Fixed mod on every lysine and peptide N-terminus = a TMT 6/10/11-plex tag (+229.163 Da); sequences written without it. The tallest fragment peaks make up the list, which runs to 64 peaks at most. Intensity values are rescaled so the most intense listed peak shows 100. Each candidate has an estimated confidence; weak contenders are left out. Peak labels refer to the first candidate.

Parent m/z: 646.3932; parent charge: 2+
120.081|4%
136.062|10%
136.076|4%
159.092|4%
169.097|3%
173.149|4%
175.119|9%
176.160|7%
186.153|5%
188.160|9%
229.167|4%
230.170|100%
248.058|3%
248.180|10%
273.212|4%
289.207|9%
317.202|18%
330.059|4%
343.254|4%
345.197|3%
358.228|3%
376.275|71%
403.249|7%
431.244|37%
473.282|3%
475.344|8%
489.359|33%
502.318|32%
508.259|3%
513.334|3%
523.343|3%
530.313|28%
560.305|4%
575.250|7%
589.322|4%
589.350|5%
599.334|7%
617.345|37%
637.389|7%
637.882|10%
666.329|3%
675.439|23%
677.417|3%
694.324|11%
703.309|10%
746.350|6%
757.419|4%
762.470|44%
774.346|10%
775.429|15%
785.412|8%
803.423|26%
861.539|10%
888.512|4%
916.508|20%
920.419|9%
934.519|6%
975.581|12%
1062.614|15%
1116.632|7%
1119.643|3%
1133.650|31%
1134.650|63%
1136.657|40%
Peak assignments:
m/z 376.275: y1
m/z 489.359: y2
m/z 675.439: y3
m/z 762.470: y4
m/z 861.539: y5
m/z 975.581: y6
m/z 317.202: b1
m/z 431.244: b2
m/z 530.313: b3
m/z 617.345: b4
m/z 803.423: b5
m/z 916.508: b6
m/z 599.334: b4-H2O
m/z 785.412: b5-H2O
m/z 289.207: a1
m/z 403.249: a2
m/z 502.318: a3
m/z 589.350: a4
m/z 775.429: a5
m/z 888.512: a6
m/z 637.389: parent-H2O^2
m/z 637.882: parent-NH3^2
m/z 159.092: imm(W)
m/z 230.170: whole tag
Candidate: SNVSWLK (high)
Modified residues: only the fixed ones
Calculated monoisotopic mass: 1290.7702 Da
Error: +1.3 ppm
Explained intensity: 62%
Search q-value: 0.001
Residues the ladder does not order: none

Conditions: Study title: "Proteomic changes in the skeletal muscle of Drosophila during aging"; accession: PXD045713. Species of origin: Drosophila melanogaster. Sample details: run type: fraction series; strain: w1118; material: thorax (skeletal muscle), male; mixed conditions: age 1 week and 8 weeks; fraction: 7. For digestion, trypsin was used. Setup: Orbitrap Fusion, HCD.